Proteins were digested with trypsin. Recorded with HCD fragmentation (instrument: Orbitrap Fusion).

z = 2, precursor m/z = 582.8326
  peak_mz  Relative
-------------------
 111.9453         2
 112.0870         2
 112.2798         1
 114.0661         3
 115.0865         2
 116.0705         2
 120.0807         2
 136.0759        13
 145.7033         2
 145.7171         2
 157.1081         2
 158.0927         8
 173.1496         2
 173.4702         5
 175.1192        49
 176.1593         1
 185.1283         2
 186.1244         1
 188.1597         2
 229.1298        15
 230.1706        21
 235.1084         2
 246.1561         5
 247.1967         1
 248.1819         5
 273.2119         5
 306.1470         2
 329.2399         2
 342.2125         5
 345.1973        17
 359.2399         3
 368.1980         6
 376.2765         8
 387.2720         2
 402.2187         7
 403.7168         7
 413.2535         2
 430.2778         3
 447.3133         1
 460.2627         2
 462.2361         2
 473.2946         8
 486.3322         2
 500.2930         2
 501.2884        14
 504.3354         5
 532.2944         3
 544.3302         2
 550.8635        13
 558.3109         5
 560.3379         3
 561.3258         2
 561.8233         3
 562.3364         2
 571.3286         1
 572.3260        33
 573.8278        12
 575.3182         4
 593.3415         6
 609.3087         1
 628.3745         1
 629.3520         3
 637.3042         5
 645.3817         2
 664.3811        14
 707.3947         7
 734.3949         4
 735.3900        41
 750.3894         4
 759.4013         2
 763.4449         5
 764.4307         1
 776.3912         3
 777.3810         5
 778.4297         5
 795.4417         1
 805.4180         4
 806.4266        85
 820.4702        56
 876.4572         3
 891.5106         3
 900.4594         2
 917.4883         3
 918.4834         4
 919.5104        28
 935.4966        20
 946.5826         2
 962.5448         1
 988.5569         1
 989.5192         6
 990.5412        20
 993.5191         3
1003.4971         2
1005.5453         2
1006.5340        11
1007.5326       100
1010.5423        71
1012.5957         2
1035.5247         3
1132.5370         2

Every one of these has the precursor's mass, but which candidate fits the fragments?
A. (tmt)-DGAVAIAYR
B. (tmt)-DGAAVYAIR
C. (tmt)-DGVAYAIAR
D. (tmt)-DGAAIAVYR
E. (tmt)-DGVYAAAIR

C: (tmt)-DGVAYAIAR.

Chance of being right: 0.99
Peak identities:
806.43: b6
820.47: y8
175.12: y1
735.39: b5
572.33: b4
919.51: b7
230.17: tag ion
990.54: b8
345.20: b1
229.13: y2-NH3
501.29: b3
664.38: y6
136.08: imm. Y
573.83: p-H2O^2
158.09: y1-NH3
473.29: a3
402.22: b2
707.39: a5
593.34: y5
763.44: y7
342.21: y3-NH3
778.43: a6
246.16: y2
430.28: y4
359.24: y3
891.51: a7
112.09: imm. R-NH3
413.25: y4-NH3
544.33: a4
306.15: int AYA
185.13: int AI
157.11: y1-H2O
235.11: int AY